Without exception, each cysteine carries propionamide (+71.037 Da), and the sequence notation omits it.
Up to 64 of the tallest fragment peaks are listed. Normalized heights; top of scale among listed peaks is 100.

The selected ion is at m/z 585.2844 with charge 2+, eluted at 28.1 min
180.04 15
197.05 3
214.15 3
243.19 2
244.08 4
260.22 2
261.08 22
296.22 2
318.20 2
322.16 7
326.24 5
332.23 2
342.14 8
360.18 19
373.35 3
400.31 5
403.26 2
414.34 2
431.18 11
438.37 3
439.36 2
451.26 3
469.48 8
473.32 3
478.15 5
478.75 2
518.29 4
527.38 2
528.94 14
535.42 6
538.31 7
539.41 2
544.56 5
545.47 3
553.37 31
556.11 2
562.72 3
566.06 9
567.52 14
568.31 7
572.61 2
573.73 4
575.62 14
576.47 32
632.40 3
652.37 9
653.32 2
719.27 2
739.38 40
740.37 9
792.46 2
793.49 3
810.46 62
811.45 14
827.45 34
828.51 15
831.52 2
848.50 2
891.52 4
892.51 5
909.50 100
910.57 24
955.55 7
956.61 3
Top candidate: LM[+15.9949]VASNSEFR, high
Chemical formula: C49H80N14O17S
Mass error: -0.4 ppm
Explained intensity: 64%
Measured neutral mass: 1168.554 Da
Explained peaks: 322.16 is y2 | 451.26 is y3 | 538.31 is y4 | 652.37 is y5 | 739.38 is y6 | 810.46 is y7 | 909.50 is y8 | 528.94 is y9^2 | 261.08 is b2 | 360.18 is b3 | 431.18 is b4 | 518.29 is b5 | 632.40 is b6 | 848.50 is b8 | 792.46 is y7-18 | 891.52 is y8-18 | 892.51 is y8-17 | 243.19 is b2-18 | 342.14 is b3-18 | 332.23 is a3 | 403.26 is a4 | 576.47 is p-18^2 | 539.41 is y4 13C | 653.32 is y5 13C | 740.37 is y6 13C | 811.45 is y7 13C | 910.57 is y8 13C

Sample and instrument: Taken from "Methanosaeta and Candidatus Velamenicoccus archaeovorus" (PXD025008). Recorded for this sample: run type: fraction series; organism: Methanosaeta and Candidatus Velamenicoccus archaeovorus (enrichment culture); material: cells; medium: methanogenic medium with limonene as carbon source; extract: 10 000 S pellet (10kS cells); fraction: gel slice 02. Protease used: trypsin. Instrument = LTQ Orbitrap Velos; fragmentation = CID. Low-resolution MS/MS; allow 0.5 m/z on fragment masses.